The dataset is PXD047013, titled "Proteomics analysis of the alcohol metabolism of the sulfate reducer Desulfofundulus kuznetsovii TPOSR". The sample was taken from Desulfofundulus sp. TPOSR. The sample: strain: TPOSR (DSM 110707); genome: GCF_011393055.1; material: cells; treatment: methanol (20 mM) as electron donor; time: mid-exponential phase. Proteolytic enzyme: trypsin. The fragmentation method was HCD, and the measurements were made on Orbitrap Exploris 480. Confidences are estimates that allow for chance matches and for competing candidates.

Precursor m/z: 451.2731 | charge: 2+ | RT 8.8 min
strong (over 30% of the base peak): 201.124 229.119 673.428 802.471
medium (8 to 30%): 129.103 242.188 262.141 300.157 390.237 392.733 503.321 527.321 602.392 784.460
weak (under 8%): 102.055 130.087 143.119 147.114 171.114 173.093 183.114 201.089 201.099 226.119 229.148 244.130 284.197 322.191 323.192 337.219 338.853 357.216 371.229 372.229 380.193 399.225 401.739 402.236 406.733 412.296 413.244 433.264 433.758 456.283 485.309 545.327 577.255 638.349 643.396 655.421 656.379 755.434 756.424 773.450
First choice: VEAVLKDK, 0.99
Modifications: none; Monoisotopic mass: 900.5280 Da; Matched intensity: 91%; Bonds covered: 7 of 7; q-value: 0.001; From protein: Malate dehydrogenase (mdh, A0A1M6BJ77); Residues: 238-245; Peptide ends: one end was not made by the enzyme
Fragment ions: {"imm E": 102.06, "y1-H2O": 129.10, "y1-NH3": 130.09, "internal AV-CO": 143.12, "y1": 147.11, "internal AV": 171.11, "internal EA-CO": 173.09, "internal EA": 201.09, "a2": 201.12, "b2": 229.12, "internal LK": 242.19, "y2-H2O": 244.13, "y2": 262.14, "internal AVL": 284.20, "b3": 300.16, "y6^2": 337.22, "internal LKD": 357.22, "a4": 371.23, "y3-H2O": 372.23, "y3": 390.24, "y7-H2O^2": 392.73, "b4": 399.23, "y7^2": 401.74, "internal AVLK": 412.30, "internal EAVL": 413.24, "internal VLKD": 456.28, "y4-H2O": 485.31, "y4": 503.32, "y5": 602.39, "y6-H2O": 655.42, "y6": 673.43, "b7": 755.43, "y7-H2O": 784.46, "y7": 802.47}